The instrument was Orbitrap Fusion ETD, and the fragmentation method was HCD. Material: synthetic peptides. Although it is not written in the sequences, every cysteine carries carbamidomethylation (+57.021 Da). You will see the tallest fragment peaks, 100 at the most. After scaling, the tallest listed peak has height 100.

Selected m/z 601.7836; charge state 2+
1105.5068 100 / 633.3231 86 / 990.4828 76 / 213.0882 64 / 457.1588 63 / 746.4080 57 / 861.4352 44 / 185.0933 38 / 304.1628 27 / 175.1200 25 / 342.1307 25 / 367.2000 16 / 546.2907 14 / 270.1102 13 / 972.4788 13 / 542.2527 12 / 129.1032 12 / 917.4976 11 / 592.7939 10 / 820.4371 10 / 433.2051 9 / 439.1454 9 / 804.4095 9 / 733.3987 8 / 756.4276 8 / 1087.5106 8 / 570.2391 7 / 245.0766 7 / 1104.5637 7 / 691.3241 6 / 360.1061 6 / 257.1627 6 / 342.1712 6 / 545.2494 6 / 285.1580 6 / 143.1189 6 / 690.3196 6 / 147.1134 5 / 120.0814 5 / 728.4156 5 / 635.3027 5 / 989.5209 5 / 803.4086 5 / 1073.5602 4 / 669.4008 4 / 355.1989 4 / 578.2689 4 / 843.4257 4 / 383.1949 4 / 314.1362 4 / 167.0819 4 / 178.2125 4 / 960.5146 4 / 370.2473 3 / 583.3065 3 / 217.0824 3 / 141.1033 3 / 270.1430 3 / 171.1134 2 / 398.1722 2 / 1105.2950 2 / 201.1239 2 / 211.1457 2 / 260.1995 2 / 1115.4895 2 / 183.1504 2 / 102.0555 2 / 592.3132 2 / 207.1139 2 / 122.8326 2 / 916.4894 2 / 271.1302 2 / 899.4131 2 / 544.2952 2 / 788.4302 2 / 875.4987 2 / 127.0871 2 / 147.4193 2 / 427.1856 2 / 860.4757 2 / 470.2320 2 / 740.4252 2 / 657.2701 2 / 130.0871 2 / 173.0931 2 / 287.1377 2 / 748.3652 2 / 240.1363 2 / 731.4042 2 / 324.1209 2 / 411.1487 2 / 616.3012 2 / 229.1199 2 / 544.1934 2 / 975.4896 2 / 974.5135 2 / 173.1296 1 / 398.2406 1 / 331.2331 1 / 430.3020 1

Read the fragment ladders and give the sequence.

Since the precursor at m/z 601.7836 has charge 2+, its neutral mass is 1201.553 Da.

Stepping through the y ions from the C-terminus, beginning from water plus a proton (19.018):
y1 175.1200: +156.1022 = R
y2 304.1628: +129.0428 = E
y3 433.2051: +129.0423 = E
y4 546.2907: +113.0856 = L/I
y5 633.3231: +87.0324 = S
y6 746.4080: +113.0849 = L/I
y7 861.4352: +115.0272 = D
y8 990.4828: +129.0476 = E
y9 1105.5068: +115.0240 = D
Remainder from the last y ion to MH+: 97.05 = P

The b ladder begins at 1.007 (a proton) and is read from the N-terminus:
b2 213.0882: +212.0809 = a gap consistent with D + P
b3 342.1307: +129.0425 = E
b4 457.1588: +115.0281 = D
b5 570.2391: +113.0803 = L/I
b6 657.2701: +87.0310 = S

The sequence assigned to this spectrum is PDEDISLEER, and its computed mass is 1201.546 Da. Note that the steps do not separate L from I.

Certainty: near certain, 99%
Fragment assignments:
- 102.0555: E immonium
- 173.1296: IS-CO internal
- 175.1200: y1
- 185.0933: a2
- 201.1239: IS internal
- 213.0882: b2
- 217.0824: DE-CO internal
- 229.1199: DI internal
- 245.0766: DE internal
- 287.1377: y2-NH3
- 304.1628: y2
- 314.1362: a3
- 324.1209: b3-H2O
- 342.1307: b3
- 360.1061: DED internal
- 433.2051: y3
- 439.1454: b4-H2O
- 457.1588: b4
- 542.2527: a5
- 546.2907: y4
- 570.2391: b5
- 616.3012: y5-NH3
- 633.3231: y5
- 657.2701: b6
- 746.4080: y6
- 843.4257: y7-H2O
- 861.4352: y7
- 990.4828: y8
- 1105.5068: y9